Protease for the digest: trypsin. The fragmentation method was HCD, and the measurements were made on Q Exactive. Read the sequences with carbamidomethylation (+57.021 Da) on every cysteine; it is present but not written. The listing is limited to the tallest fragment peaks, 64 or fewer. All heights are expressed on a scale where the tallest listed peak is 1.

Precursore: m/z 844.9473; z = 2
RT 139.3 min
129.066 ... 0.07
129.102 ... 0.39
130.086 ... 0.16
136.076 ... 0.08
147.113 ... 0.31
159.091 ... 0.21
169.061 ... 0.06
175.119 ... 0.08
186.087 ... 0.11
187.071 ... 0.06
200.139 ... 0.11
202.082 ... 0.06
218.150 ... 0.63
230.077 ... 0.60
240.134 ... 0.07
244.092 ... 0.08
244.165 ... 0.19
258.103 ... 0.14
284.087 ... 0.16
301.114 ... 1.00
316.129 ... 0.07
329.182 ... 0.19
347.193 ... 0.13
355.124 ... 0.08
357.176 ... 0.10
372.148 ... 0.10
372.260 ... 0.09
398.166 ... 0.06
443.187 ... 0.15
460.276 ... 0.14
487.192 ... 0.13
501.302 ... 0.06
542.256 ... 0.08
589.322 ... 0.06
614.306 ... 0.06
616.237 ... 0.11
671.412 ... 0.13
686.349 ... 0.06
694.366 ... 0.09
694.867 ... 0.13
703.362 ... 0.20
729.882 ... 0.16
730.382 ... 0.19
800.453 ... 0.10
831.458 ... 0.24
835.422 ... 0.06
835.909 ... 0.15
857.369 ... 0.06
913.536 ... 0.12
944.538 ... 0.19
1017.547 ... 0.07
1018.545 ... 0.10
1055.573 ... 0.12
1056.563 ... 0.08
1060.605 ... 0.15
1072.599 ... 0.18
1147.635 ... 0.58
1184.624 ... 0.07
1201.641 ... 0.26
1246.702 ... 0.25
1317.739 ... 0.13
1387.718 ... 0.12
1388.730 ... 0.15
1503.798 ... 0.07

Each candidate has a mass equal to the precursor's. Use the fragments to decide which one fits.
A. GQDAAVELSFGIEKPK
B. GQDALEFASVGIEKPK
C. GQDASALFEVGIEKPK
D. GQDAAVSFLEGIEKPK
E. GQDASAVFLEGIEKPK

Answer: D (GQDAAVSFLEGIEKPK). Number of matched b and y ions: 14 for A, 10 for B, 10 for C, 17 for D and 13 for E.

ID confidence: confident, 99%
Assignments: y1 = 147.113 | y2 = 244.165 | y3 = 372.260 | y4 = 501.302 | y6 = 671.412 | y7 = 800.453 | y8 = 913.536 | y9 = 1060.605 | y10 = 1147.635 | y11 = 1246.702 | y12 = 1317.739 | y14 = 1503.798 | b2 = 186.087 | b3 = 301.114 | b4 = 372.148 | b5 = 443.187 | b6 = 542.256 | y1-H2O = 129.102 | y1-NH3 = 130.086 | b2-NH3 = 169.061 | b3-NH3 = 284.087 | b4-NH3 = 355.124 | internal-AAVS = 329.182 | internal-DAAV = 357.176
Probable co-eluting peptide: NDAWEQLKNELEAK, charge 2, m/z 844.41; its peaks: y2 = 218.150 | b2 = 230.077 | y3 = 347.193 | y4 = 460.276 | b4 = 487.192 | y5 = 589.322 | b5 = 616.237 | y6 = 703.362 | y7 = 831.458 | y8 = 944.538 | y9 = 1072.599 | y10 = 1201.641 | y11 = 1387.718